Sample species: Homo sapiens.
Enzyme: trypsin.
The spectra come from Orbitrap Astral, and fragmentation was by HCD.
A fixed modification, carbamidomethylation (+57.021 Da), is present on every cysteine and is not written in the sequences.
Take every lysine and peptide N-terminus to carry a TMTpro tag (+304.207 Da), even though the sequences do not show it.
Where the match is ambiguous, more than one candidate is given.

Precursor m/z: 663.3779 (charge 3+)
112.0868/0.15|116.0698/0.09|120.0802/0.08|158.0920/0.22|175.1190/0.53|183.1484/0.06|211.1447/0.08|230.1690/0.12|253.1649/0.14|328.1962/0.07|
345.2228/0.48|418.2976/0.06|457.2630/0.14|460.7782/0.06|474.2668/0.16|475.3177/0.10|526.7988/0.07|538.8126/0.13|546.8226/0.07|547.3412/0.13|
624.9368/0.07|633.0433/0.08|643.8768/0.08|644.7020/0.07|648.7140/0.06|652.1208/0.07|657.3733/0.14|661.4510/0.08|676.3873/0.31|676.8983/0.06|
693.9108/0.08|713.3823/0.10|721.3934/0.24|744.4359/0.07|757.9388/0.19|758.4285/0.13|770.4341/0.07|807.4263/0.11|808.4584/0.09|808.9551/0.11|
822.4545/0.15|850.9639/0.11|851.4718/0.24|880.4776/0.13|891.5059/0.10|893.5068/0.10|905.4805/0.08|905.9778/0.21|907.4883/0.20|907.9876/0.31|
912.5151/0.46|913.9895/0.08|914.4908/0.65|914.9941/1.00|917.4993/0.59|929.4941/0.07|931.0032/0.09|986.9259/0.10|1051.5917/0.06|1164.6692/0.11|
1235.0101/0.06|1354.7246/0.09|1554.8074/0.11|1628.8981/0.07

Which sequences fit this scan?
1) LEEMLRPLVEEGLR (99%)

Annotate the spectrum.
y1 +R at 175.1190; y3 +GL at 345.2228; y4 +E at 474.2668; y8 at 912.5151; y12 2+ at 721.3934; b1 +L at 418.2976; b2 +E at 547.3412; b3 +E at 676.3873; b4 +M at 807.4263; b6 2+ +LR at 538.8126; b8 2+ +PL at 643.8768; b10 2+ +VE at 757.9388; b11 2+ +E at 822.4545; b12 2+ +G at 850.9639; y1-NH3 at 158.0920; y3-NH3 at 328.1962; y9-NH3 at 1051.5917; y10-NH3 at 1164.6692; prec-H2O 3+ at 657.3733; Imm-R-NH3 at 112.0868

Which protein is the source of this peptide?
Delta-aminolevulinic acid dehydratase (ALAD, P13716), residues 61 to 74.

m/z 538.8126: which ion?
The ion observed at m/z 538.8126 is b6 2+. It represents the first 6 residues (LEEMLR), charge 2+.

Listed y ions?
y1, y3, y4, y8 and y12.